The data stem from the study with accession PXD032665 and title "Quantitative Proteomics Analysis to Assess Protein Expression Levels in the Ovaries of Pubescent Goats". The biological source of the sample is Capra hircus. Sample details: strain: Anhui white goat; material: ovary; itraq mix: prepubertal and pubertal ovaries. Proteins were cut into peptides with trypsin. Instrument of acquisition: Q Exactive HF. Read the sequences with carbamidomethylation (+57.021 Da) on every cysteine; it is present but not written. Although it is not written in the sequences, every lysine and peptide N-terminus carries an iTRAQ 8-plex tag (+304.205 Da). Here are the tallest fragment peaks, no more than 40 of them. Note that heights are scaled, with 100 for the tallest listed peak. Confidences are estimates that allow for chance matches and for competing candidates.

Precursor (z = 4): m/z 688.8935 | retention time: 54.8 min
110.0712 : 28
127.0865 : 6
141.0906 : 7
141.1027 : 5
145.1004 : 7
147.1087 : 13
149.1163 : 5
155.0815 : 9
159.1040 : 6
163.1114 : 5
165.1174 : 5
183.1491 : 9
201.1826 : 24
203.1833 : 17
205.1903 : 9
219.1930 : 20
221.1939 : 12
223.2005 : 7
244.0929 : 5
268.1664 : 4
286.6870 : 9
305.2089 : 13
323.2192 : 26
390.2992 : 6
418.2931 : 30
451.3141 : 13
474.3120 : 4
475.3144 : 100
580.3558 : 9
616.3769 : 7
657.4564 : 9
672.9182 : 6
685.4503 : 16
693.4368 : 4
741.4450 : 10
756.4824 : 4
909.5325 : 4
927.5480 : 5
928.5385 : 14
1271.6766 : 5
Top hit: IGPIATPDYIQNAPGLPKTR, carrying a sodium ion in place of a proton (+21.982 Da) at an undetermined site, 35% or LGRWLQIQLRSTPCGTEK as its M+1 isotope, 20%
Different peptides fit this precursor.
Annotated peaks, taking the likeliest candidate: 268.17 -> internal GPI; 390.30 -> a1; 418.29 -> b1; 475.31 -> b2; 657.46 -> a4; 685.45 -> b4; 741.45 -> y11-NH3 2+; 756.48 -> b5